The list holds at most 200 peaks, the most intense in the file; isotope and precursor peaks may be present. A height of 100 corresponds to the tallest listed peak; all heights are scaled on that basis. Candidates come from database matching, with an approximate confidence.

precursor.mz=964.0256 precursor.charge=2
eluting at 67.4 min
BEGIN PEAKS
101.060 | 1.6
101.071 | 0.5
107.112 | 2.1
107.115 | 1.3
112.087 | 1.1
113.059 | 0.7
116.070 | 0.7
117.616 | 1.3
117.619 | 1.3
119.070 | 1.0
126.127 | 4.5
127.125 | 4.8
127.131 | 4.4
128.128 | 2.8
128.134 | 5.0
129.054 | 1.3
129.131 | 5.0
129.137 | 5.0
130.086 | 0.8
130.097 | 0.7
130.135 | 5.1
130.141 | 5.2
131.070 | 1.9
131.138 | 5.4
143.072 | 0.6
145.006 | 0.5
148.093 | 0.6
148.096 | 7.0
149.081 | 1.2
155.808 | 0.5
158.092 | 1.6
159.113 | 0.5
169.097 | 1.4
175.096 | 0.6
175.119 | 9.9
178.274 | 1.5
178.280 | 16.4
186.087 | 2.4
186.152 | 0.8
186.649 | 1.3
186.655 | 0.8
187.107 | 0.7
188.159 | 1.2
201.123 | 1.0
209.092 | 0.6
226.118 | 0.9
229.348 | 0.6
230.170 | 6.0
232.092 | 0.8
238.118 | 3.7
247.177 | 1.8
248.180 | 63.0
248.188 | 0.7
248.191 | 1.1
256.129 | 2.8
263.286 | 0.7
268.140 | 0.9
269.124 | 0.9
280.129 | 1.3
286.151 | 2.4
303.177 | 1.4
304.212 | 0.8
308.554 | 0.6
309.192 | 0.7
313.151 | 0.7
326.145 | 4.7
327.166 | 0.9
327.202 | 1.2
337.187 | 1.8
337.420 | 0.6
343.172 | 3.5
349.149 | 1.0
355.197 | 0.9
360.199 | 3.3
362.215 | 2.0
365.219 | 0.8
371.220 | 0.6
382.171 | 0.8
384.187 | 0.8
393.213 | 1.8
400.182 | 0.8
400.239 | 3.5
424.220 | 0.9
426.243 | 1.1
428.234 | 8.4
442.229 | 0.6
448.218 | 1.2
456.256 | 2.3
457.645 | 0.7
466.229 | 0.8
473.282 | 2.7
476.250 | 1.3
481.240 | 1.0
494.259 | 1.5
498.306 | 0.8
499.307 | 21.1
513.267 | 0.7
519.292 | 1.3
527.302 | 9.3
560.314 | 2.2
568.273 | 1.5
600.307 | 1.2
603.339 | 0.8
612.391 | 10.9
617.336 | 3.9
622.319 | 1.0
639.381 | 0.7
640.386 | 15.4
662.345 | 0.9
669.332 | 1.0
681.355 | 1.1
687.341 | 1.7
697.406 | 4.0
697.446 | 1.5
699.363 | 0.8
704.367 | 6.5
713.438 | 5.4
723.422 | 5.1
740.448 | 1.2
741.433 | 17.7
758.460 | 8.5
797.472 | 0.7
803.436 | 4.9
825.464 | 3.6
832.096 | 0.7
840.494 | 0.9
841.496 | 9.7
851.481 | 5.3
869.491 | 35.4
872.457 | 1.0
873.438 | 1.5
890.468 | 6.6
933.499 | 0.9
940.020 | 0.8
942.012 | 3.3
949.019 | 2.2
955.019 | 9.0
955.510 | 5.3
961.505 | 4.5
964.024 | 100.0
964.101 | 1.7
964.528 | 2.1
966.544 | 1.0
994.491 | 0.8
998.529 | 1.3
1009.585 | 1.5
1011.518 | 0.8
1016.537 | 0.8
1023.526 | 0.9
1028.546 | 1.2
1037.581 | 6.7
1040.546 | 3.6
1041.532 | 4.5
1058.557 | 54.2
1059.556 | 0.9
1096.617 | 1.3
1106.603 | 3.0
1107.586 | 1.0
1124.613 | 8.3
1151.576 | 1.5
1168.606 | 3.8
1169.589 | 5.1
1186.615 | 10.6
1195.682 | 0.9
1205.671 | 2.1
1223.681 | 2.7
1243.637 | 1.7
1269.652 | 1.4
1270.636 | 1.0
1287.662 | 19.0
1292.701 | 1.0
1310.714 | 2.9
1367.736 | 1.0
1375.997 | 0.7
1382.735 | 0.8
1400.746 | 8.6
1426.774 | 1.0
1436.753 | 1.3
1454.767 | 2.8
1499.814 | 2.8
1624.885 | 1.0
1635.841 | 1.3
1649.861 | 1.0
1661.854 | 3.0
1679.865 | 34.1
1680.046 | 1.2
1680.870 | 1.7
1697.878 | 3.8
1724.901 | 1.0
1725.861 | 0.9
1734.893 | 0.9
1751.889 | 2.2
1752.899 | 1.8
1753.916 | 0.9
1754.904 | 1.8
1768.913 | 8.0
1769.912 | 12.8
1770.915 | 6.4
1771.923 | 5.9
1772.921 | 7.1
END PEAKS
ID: (tmt)-Q(-nh3)SVLTQPASVSGSLGQR
Estimated confidence: 70%
Observed mass: 1926.037 Da
Assignments:
101.071: imm Q
112.087: imm R-NH3
126.127: reporter
127.125: reporter
127.131: reporter
128.128: reporter
128.134: reporter
129.131: reporter
129.137: reporter
130.135: reporter
130.141: reporter
131.138: reporter
158.092: y1-NH3
159.113: int(SV-CO)
169.097: int(PA)
175.119: y1
186.087: int(GQ)
187.107: int(SV)
201.123: int(SL)
226.118: int(QP)
230.170: cleaved tag
232.092: int(SGS)
238.118: int(PAS-H2O)
256.129: int(PAS)
286.151: y2-NH3
303.177: y2
327.166: int(TQP)
343.172: y3-NH3
355.197: int(PASV)
360.199: y3
384.187: int(QPAS)
393.213: y8-H2O++
400.239: a2
428.234: b2
442.229: int(PASVS)
456.256: y4-NH3
473.282: y4
499.307: a3
527.302: b3
560.314: y5
600.307: y6-NH3
612.391: a4
617.336: y6
640.386: b4
687.341: y7-NH3
704.367: y7
713.438: a5
723.422: b5-H2O
741.433: b5
803.436: y8
841.496: a6
851.481: b6-H2O
869.491: b6
872.457: y9-H2O
873.438: y9-NH3
890.468: y9
955.019: precursor-H2O++
961.505: y10
964.024: precursor++
964.528: precursor++ isotope
966.544: b7
1009.585: a8
1037.581: b8
1040.546: y11-H2O
1041.532: y11-NH3
1058.557: y11
1059.556: y11 isotope
1096.617: a9
1106.603: b9-H2O
1107.586: b9-NH3
1124.613: b9
1168.606: y12-H2O
1169.589: y12-NH3
1186.615: y12
1195.682: a10
1205.671: b10-H2O
1223.681: b10
1269.652: y13-H2O
1270.636: y13-NH3
1287.662: y13
1292.701: b11-H2O
1310.714: b11
1367.736: b12
1382.735: y14-H2O
1400.746: y14
1426.774: a13
1436.753: b13-H2O
1454.767: b13
1499.814: y15
1624.885: b15

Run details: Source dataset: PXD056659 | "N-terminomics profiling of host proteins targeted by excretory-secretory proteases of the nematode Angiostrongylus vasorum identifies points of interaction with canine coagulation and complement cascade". The study's record names Canis lupus familiaris and Angiostrongylus vasorum. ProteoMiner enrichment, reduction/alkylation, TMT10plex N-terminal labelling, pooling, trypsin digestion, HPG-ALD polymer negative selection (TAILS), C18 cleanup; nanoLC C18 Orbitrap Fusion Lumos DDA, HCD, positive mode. Recorded for this sample: material: serum; health: healthy; tmt channels: Angiostrongylus vasorum ESP-treated and PBS control, 5 dogs each; extract: post-polymer N-terminal peptides (TAILS). Proteins were proteolysed with trypsin. Tandem mass spectra were obtained on Orbitrap Fusion Lumos by means of HCD fragmentation.